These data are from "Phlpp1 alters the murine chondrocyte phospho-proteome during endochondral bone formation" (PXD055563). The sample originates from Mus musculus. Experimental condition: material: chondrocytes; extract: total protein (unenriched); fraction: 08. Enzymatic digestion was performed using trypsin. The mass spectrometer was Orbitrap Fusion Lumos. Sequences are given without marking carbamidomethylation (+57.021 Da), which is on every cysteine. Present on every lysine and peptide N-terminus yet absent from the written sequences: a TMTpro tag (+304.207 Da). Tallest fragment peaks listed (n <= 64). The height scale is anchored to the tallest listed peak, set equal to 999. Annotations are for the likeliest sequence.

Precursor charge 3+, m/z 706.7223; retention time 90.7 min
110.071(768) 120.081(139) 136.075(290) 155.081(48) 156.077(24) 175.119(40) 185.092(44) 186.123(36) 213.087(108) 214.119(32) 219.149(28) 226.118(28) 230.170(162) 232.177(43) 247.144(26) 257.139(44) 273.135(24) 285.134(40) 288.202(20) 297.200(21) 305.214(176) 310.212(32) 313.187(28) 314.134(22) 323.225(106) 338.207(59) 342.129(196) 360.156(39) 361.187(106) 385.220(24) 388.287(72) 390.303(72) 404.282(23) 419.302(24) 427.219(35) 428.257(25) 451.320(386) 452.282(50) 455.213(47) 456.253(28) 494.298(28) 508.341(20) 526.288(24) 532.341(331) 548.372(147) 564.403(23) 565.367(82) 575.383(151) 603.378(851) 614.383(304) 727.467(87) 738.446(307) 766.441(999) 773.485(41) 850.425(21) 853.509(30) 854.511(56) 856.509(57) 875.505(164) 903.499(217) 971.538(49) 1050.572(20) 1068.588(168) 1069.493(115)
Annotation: 110.071 imm. H, 120.081 imm. F, 136.075 imm. Y, 185.092 int(PD-CO), 213.087 int(PD), 257.139 int(HF-CO), 285.134 int(HF), 305.214 whole tag, 342.129 int(PDE), 360.156 int(FPD), 390.303 a1, 451.320 y1, 455.213 int(PDEL), 526.288 y6-NH3++, 532.341 b2, 575.383 a3, 603.378 b3, 614.383 y2, 727.467 y3, 738.446 a4, 766.441 b4, 856.509 y4, 875.505 a5, 903.499 b5, 971.538 y5, 1050.572 b6, 1068.588 y6
Candidates:
1. INAYHFPDELYK (99%)
Monoisotopic mass: 2117.1443 Da
Share of listed intensity explained: 78%
Bonds covered: 10 of 11
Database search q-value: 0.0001
Source protein: Ufm1-specific protease 2 (Ufsp2, Q99K23)
Order not shown by the fragments: I1-N2